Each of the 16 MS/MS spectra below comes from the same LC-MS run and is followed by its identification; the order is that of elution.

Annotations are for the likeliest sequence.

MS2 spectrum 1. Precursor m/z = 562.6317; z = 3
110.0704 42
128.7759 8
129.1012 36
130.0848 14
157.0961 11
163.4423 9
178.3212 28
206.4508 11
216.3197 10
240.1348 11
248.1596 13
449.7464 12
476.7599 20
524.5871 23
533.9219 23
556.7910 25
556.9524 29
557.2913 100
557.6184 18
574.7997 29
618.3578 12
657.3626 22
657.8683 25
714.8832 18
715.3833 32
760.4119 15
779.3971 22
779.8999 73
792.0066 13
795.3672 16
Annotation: {"y2 +TK": 248.1596, "y6": 618.3578, "y8 +AA": 760.4119, "y14^2+": 657.3626, "y15^2+ +D": 714.8832, "y16^2+ +E": 779.3971, "y1-18": 129.1012, "y1-17": 130.0848, "b2-18": 240.1348, "precursor-17^3+": 556.9524, "y14^2+ iso1": 657.8683}
Plausible peptides:
1. KEDGRGSPVAATPTATK 90%
Modifications: none
Elemental formula: C70H120N22O26
Mass error: -0.7 ppm
Explained intensity: 30%
Residues whose order the peaks leave open: G4-V9, T12-A15, T16-K17

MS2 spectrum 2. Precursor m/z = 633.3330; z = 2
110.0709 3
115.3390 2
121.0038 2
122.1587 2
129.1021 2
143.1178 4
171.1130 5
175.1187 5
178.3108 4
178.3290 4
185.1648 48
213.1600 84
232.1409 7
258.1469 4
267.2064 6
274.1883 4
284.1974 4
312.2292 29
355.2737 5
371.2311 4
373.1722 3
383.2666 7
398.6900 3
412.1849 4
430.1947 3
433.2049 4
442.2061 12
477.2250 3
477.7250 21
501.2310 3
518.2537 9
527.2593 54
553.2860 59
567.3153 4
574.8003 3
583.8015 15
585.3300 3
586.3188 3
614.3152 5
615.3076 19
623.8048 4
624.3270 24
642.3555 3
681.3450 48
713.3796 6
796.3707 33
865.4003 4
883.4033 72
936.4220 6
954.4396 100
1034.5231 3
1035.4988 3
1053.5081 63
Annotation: {"y1 +R": 175.1187, "y2 +G": 232.1409, "y5 +PSH": 553.2860, "y6 +A": 624.3270, "y7 +G": 681.3450, "y8 +D": 796.3707, "y8^2+": 398.6900, "y9 +S": 883.4033, "y9^2+": 442.2061, "y10 +A": 954.4396, "y10^2+": 477.7250, "y11 +V": 1053.5081, "y11^2+": 527.2593, "y12^2+ +L": 583.8015, "b2 +VL": 213.1600, "b3 +V": 312.2292, "b4 +A": 383.2666, "b6 +SD": 585.3300, "b8 +GA": 713.3796, "b11 +PSH": 1034.5231, "y9-18": 865.4003, "y9-18^2+": 433.2049, "y10-18": 936.4220, "y11-18": 1035.4988, "y11-18^2+": 518.2537, "y12-18^2+": 574.8003, "b6-18": 567.3153, "a2": 185.1648, "a4": 355.2737, "VA-28 internal": 143.1178, "VA internal": 171.1130, "VAS internal": 258.1469, "LVA internal": 284.1974, "LVAS internal": 371.2311, "VASD internal": 373.1722, "imm H": 110.0709}
Plausible peptides:
1. VLVASDGAPSHGR 99%
Modifications: none
Elemental formula: C53H88N18O18
Mass error: -0.8 ppm
Explained intensity: 91%
Residues whose order the peaks leave open: P9-H11

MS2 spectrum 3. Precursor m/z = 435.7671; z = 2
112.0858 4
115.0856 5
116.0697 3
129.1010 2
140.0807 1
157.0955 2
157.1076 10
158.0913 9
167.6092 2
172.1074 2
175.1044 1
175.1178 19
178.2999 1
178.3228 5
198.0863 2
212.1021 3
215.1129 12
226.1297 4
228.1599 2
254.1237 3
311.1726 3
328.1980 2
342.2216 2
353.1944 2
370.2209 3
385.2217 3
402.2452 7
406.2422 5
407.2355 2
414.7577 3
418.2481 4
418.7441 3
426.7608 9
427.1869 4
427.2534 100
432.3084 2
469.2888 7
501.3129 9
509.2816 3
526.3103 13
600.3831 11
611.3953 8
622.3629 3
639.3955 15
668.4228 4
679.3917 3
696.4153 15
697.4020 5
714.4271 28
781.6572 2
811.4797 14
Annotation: {"y1 +R": 175.1178, "y4 +GLG": 402.2452, "y5 +V": 501.3129, "y6 +V": 600.3831, "y7 +N": 714.4271, "b3 +RNV": 370.2209, "b4 +V": 469.2888, "b5 +G": 526.3103, "b6 +L": 639.3955, "b7 +G": 696.4153, "y1-18": 157.1076, "y1-17": 158.0913, "y2-17": 215.1129, "y3-17": 328.1980, "y4-17": 385.2217, "y7-17": 697.4020, "b2-17": 254.1237, "b3-17": 353.1944, "b5-17": 509.2816, "b6-17": 622.3629, "b7-17": 679.3917, "a3": 342.2216, "a6": 611.3953, "a7": 668.4228, "precursor-18^2+": 426.7608, "precursor-17^2+": 427.2534, "VG-28 internal": 129.1010, "VG internal": 157.0955, "imm R-17": 112.0858}
Plausible peptides:
1. RNVVGLGR 99%
Modifications: none
Elemental formula: C36H67N15O10
Mass error: +0.1 ppm
Explained intensity: 81%
Residues whose order the peaks leave open: none

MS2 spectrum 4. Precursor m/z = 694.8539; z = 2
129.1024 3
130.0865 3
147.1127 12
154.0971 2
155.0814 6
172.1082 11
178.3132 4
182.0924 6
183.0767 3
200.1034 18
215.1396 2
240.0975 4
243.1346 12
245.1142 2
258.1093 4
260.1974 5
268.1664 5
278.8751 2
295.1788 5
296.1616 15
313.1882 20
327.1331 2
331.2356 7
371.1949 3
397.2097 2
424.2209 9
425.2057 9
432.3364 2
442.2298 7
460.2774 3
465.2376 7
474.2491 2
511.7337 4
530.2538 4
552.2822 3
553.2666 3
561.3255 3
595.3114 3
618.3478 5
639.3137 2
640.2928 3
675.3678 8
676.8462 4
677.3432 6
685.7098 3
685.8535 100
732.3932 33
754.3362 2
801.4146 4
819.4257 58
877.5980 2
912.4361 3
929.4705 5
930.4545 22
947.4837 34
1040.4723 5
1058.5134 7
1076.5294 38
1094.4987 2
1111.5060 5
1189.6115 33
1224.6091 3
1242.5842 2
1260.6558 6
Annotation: {"y1 +K": 147.1127, "y2 +L": 260.1974, "y3 +A": 331.2356, "y4 +E": 460.2774, "y5 +T": 561.3255, "y6 +G": 618.3478, "y7 +G": 675.3678, "y8 +G": 732.3932, "y9 +S": 819.4257, "y10 +Q": 947.4837, "y10^2+": 474.2491, "y11 +E": 1076.5294, "y12 +L": 1189.6115, "y12^2+": 595.3114, "y13 +A": 1260.6558, "b2 +QA": 200.1034, "b3 +L": 313.1882, "b4 +E": 442.2298, "b13": 1242.5842, "y1-18": 129.1024, "y1-17": 130.0865, "y9-18": 801.4146, "y10-18": 929.4705, "y10-17": 930.4545, "y10-18^2+": 465.2376, "y11-18": 1058.5134, "y11-17^2+": 530.2538, "b2-18": 182.0924, "b2-17": 183.0767, "b3-18": 295.1788, "b3-17": 296.1616, "b4-18": 424.2209, "b4-17": 425.2057, "b5-18": 552.2822, "b5-17": 553.2666, "b6-18": 639.3137, "b6-17": 640.2928, "b8-17": 754.3362, "b11-18": 1040.4723, "b12-18": 1111.5060, "b13-18": 1224.6091, "a2": 172.1082, "precursor-18^2+": 685.8535, "LE-28 internal": 215.1396, "EQ-18 internal": 240.0975, "LE internal": 243.1346, "EQ internal": 258.1093, "LEQ internal": 371.1949}
Plausible peptides:
1. QALEQSGGGTEALK 99%
Modifications: none
Elemental formula: C57H97N17O23
Mass error: -0.8 ppm
Explained intensity: 92%
Residues whose order the peaks leave open: none

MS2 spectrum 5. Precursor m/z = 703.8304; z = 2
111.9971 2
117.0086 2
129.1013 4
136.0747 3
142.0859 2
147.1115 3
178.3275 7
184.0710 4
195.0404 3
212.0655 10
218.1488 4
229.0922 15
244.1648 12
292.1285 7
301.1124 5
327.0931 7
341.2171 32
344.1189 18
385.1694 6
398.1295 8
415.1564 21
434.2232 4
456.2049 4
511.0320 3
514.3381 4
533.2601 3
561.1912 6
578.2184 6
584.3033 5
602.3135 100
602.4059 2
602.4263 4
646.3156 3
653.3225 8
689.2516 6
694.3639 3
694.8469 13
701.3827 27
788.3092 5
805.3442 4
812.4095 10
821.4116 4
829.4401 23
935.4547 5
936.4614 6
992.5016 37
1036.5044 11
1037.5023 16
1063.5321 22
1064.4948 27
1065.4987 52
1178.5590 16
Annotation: {"y1 +K": 147.1115, "y2 +A": 218.1488, "y4 +TD": 434.2232, "y6 +PA": 602.3135, "y7 +V": 701.3827, "y8 +Q": 829.4401, "y9 +Y": 992.5016, "y10 +A": 1063.5321, "y11 +D": 1178.5590, "b2 +NN": 229.0922, "b3 +D": 344.1189, "b4 +A": 415.1564, "b5 +Y": 578.2184, "b7 +QV": 805.3442, "y1-18": 129.1013, "y6-18": 584.3033, "y8-17": 812.4095, "b2-17": 212.0655, "b3-17": 327.0931, "b4-17": 398.1295, "b5-17": 561.1912, "b6-17": 689.2516, "b7-17": 788.3092, "YQ internal": 292.1285, "NDA internal": 301.1124, "PATD internal": 385.1694, "PATDA internal": 456.2049, "imm Y": 136.0747}
Plausible peptides:
1. NNDAYQVPATDAK 99%
Modifications: none
Elemental formula: C59H91N17O23
Mass error: -0.8 ppm
Explained intensity: 63%
Residues whose order the peaks leave open: P8-A9, T10-D11

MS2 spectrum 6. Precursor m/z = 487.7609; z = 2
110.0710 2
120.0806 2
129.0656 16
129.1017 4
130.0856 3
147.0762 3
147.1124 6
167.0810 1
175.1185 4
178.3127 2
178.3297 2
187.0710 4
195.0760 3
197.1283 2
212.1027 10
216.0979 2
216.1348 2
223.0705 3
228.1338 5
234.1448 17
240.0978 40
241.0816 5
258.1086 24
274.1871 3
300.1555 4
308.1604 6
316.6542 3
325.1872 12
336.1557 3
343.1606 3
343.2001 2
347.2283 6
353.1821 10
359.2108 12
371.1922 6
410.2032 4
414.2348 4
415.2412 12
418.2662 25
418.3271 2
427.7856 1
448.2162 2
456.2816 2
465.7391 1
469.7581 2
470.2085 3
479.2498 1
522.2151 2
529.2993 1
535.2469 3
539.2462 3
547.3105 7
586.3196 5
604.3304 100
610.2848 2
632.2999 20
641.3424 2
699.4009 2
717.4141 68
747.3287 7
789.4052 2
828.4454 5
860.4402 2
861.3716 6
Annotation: {"y1 +K": 147.1124, "y2 +S": 234.1448, "y3 +L": 347.2283, "y4 +A": 418.2662, "y5 +E": 547.3105, "y6 +G": 604.3304, "y7 +I": 717.4141, "y7^2+": 359.2108, "b2 +EQ": 258.1086, "b3 +I": 371.1922, "y1-18": 129.1017, "y1-17": 130.0856, "y2-18": 216.1348, "y5-18": 529.2993, "y6-18": 586.3196, "y7-18": 699.4009, "y8-17": 828.4454, "y8-18^2+": 414.2348, "b2-18": 240.0978, "b2-17": 241.0816, "b3-18": 353.1821, "b4-18": 410.2032, "b5-18": 539.2462, "b6-18": 610.2848, "a3": 343.2001, "precursor-17^2+": 479.2498, "GE internal": 187.0710, "IGE internal": 300.1555}
Plausible peptides:
1. EQIGEALSK 99%
Modifications: none
Elemental formula: C41H71N11O16
Mass error: -0.8 ppm
Explained intensity: 71%
Residues whose order the peaks leave open: E1-Q2

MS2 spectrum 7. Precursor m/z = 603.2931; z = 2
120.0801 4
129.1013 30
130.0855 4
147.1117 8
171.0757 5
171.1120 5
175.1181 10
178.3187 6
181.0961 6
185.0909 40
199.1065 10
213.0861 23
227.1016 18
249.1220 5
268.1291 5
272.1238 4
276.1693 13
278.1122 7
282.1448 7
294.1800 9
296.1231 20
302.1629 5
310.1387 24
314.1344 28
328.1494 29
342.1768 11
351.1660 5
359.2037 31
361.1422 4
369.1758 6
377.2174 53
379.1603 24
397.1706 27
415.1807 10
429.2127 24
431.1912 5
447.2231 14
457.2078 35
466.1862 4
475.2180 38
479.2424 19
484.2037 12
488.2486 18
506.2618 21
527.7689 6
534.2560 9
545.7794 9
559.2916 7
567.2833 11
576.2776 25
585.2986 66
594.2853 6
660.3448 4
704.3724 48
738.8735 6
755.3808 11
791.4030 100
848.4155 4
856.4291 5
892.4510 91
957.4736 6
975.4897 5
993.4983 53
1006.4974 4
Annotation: {"y1 +R": 175.1181, "y3 +PS": 359.2037, "y5^2+ +PF": 302.1629, "y6 +T": 704.3724, "y7 +S": 791.4030, "y8 +T": 892.4510, "y9 +T": 993.4983, "y10^2+ +P": 545.7794, "b2 +DP": 213.0861, "b3 +T": 314.1344, "b4 +T": 415.1807, "y3-17": 342.1768, "y9-18": 975.4897, "y9-18^2+": 488.2486, "b3-18": 296.1231, "b4-18": 397.1706, "b5-18": 484.2037, "a2": 185.0909, "precursor-18^2+": 594.2853, "PT-28 internal": 171.1120, "PT-18 internal": 181.0961, "PT internal": 199.1065, "PFPS internal": 429.2127, "imm F": 120.0801}
Plausible peptides:
1. DPTTSTPFPSR 99%
Modifications: none
Elemental formula: C52H80N14O19
Mass error: -0.6 ppm
Explained intensity: 51%
Residues whose order the peaks leave open: P7-F8, P9-S10

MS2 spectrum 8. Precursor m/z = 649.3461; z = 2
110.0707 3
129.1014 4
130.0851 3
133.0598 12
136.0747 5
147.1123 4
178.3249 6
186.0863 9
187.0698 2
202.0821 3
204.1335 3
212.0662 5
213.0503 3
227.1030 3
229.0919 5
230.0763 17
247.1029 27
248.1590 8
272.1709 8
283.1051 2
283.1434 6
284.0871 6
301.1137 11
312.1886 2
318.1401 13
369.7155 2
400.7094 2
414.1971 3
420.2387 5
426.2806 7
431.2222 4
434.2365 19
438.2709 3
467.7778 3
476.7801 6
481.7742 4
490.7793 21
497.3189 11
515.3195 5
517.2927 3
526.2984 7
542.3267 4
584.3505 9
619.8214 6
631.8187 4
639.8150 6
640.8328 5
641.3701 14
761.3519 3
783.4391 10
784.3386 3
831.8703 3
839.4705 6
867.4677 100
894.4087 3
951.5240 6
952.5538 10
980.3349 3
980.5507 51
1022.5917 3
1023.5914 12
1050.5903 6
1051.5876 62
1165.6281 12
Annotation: {"y1 +N": 133.0598, "y2 +N": 247.1029, "y3 +A": 318.1401, "y4 +I": 431.2222, "b4": 426.2806, "b5 +A": 497.3189, "b6 +S": 584.3505, "b7 +G": 641.3701, "b8^2+ +P": 369.7155, "b9 +E": 867.4677, "b9^2+": 434.2365, "b10 +I": 980.5507, "b10^2+": 490.7793, "b11 +A": 1051.5876, "b11^2+": 526.2984, "b12 +N": 1165.6281, "y2-18": 229.0919, "y2-17": 230.0763, "y3-17": 301.1137, "y4-17": 414.1971, "y8-17": 784.3386, "b10-18^2+": 481.7742, "b11-18^2+": 517.2927, "a9": 839.4705, "a10": 952.5538, "a11": 1023.5914, "precursor-17^2+": 640.8328, "AN internal": 186.0863, "PE internal": 227.1030}
Plausible peptides:
1. RLGVASGPEIANN 99%
Modifications: none
Elemental formula: C54H92N18O19
Mass error: -0.7 ppm
Explained intensity: 75%
Residues whose order the peaks leave open: R1-V4
Apparently also in the isolation window: VDRDVVVPAVTK, charge 2, m/z 649.38; its peaks: y1 147.1123, y2 248.1590, y5 515.3195, b7 783.4391, b9 951.5240, b10 1050.5903

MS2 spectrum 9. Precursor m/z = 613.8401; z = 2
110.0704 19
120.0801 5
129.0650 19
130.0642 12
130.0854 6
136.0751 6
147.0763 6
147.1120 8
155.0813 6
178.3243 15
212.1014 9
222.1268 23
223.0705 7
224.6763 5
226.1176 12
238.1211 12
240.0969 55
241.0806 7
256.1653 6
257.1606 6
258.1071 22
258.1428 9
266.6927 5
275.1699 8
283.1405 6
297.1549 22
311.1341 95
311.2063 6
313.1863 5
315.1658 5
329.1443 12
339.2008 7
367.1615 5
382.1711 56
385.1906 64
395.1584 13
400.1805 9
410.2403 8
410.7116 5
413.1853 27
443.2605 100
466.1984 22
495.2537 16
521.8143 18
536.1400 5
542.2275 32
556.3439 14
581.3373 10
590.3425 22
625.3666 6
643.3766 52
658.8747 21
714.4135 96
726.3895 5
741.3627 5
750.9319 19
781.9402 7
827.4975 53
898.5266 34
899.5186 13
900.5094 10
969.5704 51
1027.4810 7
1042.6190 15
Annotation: {"y1 +K": 147.1120, "y2 +Q": 275.1699, "y4 +PA": 443.2605, "y5 +L": 556.3439, "y6 +S": 643.3766, "y7 +A": 714.4135, "y8 +L": 827.4975, "y9 +A": 898.5266, "y10 +A": 969.5704, "b2 +EQ": 258.1071, "b3 +A": 329.1443, "b4 +A": 400.1805, "y1-17": 130.0854, "y2-18": 257.1606, "y2-17": 258.1428, "y6-18": 625.3666, "y6-18^2+": 313.1863, "b2-18": 240.0969, "b2-17": 241.0806, "b3-18": 311.1341, "b4-18": 382.1711, "b5-18": 495.2537, "AAL internal": 256.1653, "PAQ internal": 297.1549, "LPAQ internal": 410.2403}
Plausible peptides:
1. EQAALASLPAQK 99%
Modifications: none
Elemental formula: C53H91N15O18
Mass error: -0.8 ppm
Explained intensity: 60%
Residues whose order the peaks leave open: E1-Q2, P9-A10

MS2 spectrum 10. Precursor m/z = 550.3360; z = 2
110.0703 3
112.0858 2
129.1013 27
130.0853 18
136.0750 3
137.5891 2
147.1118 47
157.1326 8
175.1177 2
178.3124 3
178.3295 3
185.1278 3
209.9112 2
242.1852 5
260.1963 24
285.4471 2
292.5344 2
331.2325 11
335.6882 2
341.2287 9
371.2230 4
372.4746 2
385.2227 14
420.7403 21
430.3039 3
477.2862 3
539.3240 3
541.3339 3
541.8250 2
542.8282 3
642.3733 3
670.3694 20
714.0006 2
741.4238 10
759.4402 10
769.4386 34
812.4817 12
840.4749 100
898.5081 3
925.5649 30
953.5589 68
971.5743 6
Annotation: {"y1 +K": 147.1118, "y2 +L": 260.1963, "y3 +A": 331.2325, "y4 +V": 430.3039, "y7 +PTM": 759.4402, "b2 +AL": 185.1278, "b3 +R": 341.2287, "b5 +PT": 539.3240, "b6 +M": 670.3694, "b6^2+": 335.6882, "b7 +V": 769.4386, "b7^2+": 385.2227, "b8 +A": 840.4749, "b8^2+": 420.7403, "b9 +L": 953.5589, "b9^2+": 477.2862, "y1-18": 129.1013, "y1-17": 130.0853, "y2-18": 242.1852, "y7-18": 741.4238, "y7-18^2+": 371.2230, "y8-17": 898.5081, "a2": 157.1326, "a6": 642.3733, "a8": 812.4817, "a9": 925.5649, "precursor-18^2+": 541.3339, "precursor-17^2+": 541.8250, "imm R-17": 112.0858}
Plausible peptides:
1. ALRPTMVALK 99%
Modifications: none
Elemental formula: C49H90N14O12S
Mass error: -0.8 ppm
Explained intensity: 93%
Residues whose order the peaks leave open: A1-L2, P4-T5

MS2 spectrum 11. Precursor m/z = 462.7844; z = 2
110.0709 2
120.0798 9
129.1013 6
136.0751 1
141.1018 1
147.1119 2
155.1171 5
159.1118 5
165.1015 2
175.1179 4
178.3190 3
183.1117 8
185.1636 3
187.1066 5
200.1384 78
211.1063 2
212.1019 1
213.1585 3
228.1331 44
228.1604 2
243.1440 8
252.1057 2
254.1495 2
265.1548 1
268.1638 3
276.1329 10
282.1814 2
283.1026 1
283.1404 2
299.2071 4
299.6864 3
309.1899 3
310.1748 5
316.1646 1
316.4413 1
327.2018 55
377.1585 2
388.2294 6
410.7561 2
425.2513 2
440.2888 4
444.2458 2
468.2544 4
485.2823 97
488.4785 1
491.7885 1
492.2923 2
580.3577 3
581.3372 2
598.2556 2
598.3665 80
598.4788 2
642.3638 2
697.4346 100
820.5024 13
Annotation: {"y1 +R": 175.1179, "y4 +GVG": 388.2294, "y5 +P": 485.2823, "y5^2+": 243.1440, "y6 +L": 598.3665, "y6^2+": 299.6864, "y7 +V": 697.4346, "b2 +NL": 228.1331, "b3 +V": 327.2018, "b4 +L": 440.2888, "y5-17": 468.2544, "y6-17": 581.3372, "b2-17": 211.1063, "b3-18": 309.1899, "b3-17": 310.1748, "a2": 200.1384, "a3": 299.2071, "LV-28 internal": 185.1636, "LV internal": 213.1585, "PGV internal": 254.1495, "LPG internal": 268.1638}
Plausible peptides:
1. NLVLPGVGR 99%
Modifications: none
Elemental formula: C41H73N13O11
Mass error: -1.1 ppm
Explained intensity: 83%
Residues whose order the peaks leave open: N1-L2, G6-G8

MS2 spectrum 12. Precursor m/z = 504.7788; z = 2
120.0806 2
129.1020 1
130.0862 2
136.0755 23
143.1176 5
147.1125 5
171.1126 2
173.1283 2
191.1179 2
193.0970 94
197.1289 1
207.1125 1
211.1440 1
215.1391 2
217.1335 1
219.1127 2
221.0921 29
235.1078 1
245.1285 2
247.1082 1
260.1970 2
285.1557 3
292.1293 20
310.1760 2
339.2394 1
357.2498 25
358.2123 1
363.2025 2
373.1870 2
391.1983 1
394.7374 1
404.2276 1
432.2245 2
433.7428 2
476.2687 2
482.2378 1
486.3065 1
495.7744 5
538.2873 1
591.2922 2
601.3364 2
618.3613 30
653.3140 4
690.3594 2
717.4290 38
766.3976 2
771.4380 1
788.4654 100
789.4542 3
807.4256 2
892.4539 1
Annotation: {"y1 +K": 147.1125, "y2 +L": 260.1970, "y3 +P": 357.2498, "y5 +NF": 618.3613, "y6 +V": 717.4290, "y7 +A": 788.4654, "y7^2+": 394.7374, "y8^2+ +Y": 476.2687, "b2 +GY": 221.0921, "b3 +A": 292.1293, "b4 +V": 391.1983, "y1-18": 129.1020, "y1-17": 130.0862, "y3-18": 339.2394, "y4-18": 486.3065, "y5-17": 601.3364, "y7-17": 771.4380, "b4-18": 373.1870, "a2": 193.0970, "a4": 363.2025, "precursor-18^2+": 495.7744, "AV-28 internal": 143.1176, "AV internal": 171.1126, "YA-28 internal": 207.1125, "PL internal": 211.1440, "FP-28 internal": 217.1335, "YA internal": 235.1078, "FP internal": 245.1285, "AVN internal": 285.1557, "FPL internal": 358.2123, "AVNF internal": 432.2245, "imm F": 120.0806, "imm Y": 136.0755}
Plausible peptides:
1. GYAVNFPLK 99%
Modifications: none
Elemental formula: C49H73N11O12
Mass error: -1.0 ppm
Explained intensity: 92%
Residues whose order the peaks leave open: N5-F6

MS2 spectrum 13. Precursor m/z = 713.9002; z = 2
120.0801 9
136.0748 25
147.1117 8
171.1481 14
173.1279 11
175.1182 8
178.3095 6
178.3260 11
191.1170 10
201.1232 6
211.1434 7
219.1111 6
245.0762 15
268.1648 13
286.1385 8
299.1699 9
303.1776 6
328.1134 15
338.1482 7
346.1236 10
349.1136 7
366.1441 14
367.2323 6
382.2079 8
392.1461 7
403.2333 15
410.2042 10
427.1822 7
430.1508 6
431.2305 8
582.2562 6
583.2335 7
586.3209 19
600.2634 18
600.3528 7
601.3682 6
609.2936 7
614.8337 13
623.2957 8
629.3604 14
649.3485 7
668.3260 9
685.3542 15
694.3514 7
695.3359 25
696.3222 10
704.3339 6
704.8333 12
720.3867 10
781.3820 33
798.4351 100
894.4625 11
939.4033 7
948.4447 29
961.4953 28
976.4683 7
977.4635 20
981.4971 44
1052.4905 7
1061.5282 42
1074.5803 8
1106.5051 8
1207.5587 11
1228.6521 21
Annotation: {"y1 +K": 147.1117, "y7": 798.4351, "y8 +Y": 961.4953, "y9 +L": 1074.5803, "y10^2+ +P": 586.3209, "y11 +G": 1228.6521, "y11^2+": 614.8337, "b6": 629.3604, "a2": 171.1481, "a6": 601.3682, "GPL internal": 268.1648, "VGPL internal": 367.2323, "GPLY internal": 431.2305, "imm Y": 136.0748}
Plausible peptides:
1. VVGPLYPTPQDLK 99%
Modifications: none
Elemental formula: C67H107N15O19
Mass error: -0.6 ppm
Explained intensity: 32%
Residues whose order the peaks leave open: P7-L12

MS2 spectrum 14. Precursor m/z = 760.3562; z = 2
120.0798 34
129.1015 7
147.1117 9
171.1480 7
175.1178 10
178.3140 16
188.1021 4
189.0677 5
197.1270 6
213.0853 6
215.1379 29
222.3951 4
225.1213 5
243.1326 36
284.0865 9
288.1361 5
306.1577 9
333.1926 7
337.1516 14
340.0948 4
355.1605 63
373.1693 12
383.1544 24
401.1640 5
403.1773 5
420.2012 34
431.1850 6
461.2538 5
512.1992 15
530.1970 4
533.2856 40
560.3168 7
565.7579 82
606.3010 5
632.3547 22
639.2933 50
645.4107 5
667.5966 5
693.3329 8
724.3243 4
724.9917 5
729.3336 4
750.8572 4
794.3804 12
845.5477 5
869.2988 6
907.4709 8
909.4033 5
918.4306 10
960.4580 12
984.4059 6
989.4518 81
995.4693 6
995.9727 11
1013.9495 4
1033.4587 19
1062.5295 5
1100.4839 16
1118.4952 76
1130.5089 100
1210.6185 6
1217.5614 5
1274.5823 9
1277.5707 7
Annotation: {"y1 +K": 147.1117, "y2 +W": 333.1926, "y3 +Q": 461.2538, "y4 +V": 560.3168, "y7 +END": 918.4306, "y8 +D": 1033.4587, "y9 +P": 1130.5089, "y9^2+": 565.7579, "y10 +F": 1277.5707, "y10^2+": 639.2933, "b2 +EL": 243.1326, "y1-18": 129.1015, "b2-18": 225.1213, "a2": 215.1379, "imm F": 120.0798}
Plausible peptides:
1. ELFPDENDVQWK 99%
Modifications: none
Elemental formula: C69H98N16O23
Mass error: -0.8 ppm
Explained intensity: 39%
Residues whose order the peaks leave open: E1-L2, E6-D8

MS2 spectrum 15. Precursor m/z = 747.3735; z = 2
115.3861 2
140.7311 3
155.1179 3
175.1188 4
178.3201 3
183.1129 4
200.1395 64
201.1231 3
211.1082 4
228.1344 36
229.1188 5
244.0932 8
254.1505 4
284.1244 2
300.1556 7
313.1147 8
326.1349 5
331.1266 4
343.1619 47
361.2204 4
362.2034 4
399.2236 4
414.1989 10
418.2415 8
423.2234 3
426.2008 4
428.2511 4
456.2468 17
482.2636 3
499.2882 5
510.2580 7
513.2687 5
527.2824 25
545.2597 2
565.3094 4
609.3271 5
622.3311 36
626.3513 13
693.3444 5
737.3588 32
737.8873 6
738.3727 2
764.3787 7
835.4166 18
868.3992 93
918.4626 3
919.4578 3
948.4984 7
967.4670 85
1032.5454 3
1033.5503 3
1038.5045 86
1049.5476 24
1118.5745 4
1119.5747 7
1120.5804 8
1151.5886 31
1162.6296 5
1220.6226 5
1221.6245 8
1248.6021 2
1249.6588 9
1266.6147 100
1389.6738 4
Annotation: {"y1 +R": 175.1188, "y3 +SV": 361.2204, "y4 +G": 418.2415, "y5 +F": 565.3094, "y6 +G": 622.3311, "y7 +D": 737.3588, "y8 +M": 868.3992, "y9 +V": 967.4670, "y10 +A": 1038.5045, "y11 +L": 1151.5886, "y12 +D": 1266.6147, "b2 +NI": 228.1344, "b3 +D": 343.1619, "b4 +L": 456.2468, "b5 +A": 527.2824, "b6 +V": 626.3513, "y12-18": 1248.6021, "b2-17": 211.1082, "b3-17": 326.1349, "b5-17": 510.2580, "b6-17": 609.3271, "a2": 200.1395, "a4": 428.2511, "a5": 499.2882, "precursor-18^2+": 738.3727, "ID-28 internal": 201.1231, "ID internal": 229.1188, "DLA internal": 300.1556, "DLAV internal": 399.2236}
Plausible peptides:
1. NIDLAVMDGFGSVR 99%
Modifications: none
Elemental formula: C64H104N18O21S
Mass error: -1.3 ppm
Explained intensity: 79%
Residues whose order the peaks leave open: N1-I2, S12-V13
Apparently also in the isolation window: DQSITIAASSGLSDK, charge 2, m/z 746.88; its peaks: b2 244.0932, b3 331.1266, b5 545.2597, y7 693.3444, y8 764.3787, y9 835.4166, y10 948.4984, y11 1049.5476, y12 1162.6296, y13 1249.6588

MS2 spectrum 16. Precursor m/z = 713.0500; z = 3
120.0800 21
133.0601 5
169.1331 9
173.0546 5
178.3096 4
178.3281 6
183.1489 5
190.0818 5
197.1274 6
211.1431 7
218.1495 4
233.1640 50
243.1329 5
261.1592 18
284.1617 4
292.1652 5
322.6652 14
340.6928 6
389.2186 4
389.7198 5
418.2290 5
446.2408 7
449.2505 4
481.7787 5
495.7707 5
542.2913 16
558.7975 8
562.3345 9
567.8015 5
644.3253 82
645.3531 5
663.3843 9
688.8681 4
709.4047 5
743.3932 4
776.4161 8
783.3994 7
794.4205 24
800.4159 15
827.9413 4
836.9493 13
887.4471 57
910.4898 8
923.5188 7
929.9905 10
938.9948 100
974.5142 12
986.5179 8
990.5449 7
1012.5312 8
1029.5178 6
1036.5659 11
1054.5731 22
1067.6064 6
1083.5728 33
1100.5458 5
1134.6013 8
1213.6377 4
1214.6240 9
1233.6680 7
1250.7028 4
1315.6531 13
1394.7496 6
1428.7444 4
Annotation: {"y2 +AK": 218.1495, "y4 +AE": 418.2290, "y6 +PE": 644.3253, "y6^2+": 322.6652, "y7 +V": 743.3932, "y8 +G": 800.4159, "y9 +S": 887.4471, "y10 +V": 986.5179, "y11 +P": 1083.5728, "y11^2+": 542.2913, "y12 +M": 1214.6240, "y13 +T": 1315.6531, "y14 +L": 1428.7444, "y15^2+ +H": 783.3994, "y18^2+ +PTL": 938.9948, "y19^2+ +F": 1012.5312, "b2 +IF": 261.1592, "b6": 709.4047, "b9 +LTM": 1054.5731, "b11 +PV": 1250.7028, "b13 +SG": 1394.7496, "y18-18^2+": 929.9905, "b9-18": 1036.5659, "b13-18^2+": 688.8681, "a2": 233.1640, "PV-28 internal": 169.1331, "PV internal": 197.1274, "PVS internal": 284.1617, "PTLH internal": 449.2505, "PTLHL internal": 562.3345, "PTLHLT internal": 663.3843, "imm F": 120.0800}
Plausible peptides:
1. IFPTLHLTMPVSGVPEAEAK 99%
Modifications: none
Elemental formula: C98H157N23O28S
Mass error: -0.3 ppm
Explained intensity: 73%
Residues whose order the peaks leave open: P3-L5, P15-E16, A17-E18, A19-K20

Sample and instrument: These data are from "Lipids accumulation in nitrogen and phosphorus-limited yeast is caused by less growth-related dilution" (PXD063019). The study covers Yarrowia lipolytica and Rhodotorula toruloides. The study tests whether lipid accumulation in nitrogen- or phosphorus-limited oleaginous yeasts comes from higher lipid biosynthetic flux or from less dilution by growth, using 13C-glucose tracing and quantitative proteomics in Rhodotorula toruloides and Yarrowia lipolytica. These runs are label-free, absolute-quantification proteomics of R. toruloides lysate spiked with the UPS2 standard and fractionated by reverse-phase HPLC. Sample details: strain: IFO0880; material: cells; method: label-free data-dependent acquisition, Orbitrap Fusion Lumos. The sample was digested using trypsin. Fragmentation = HCD.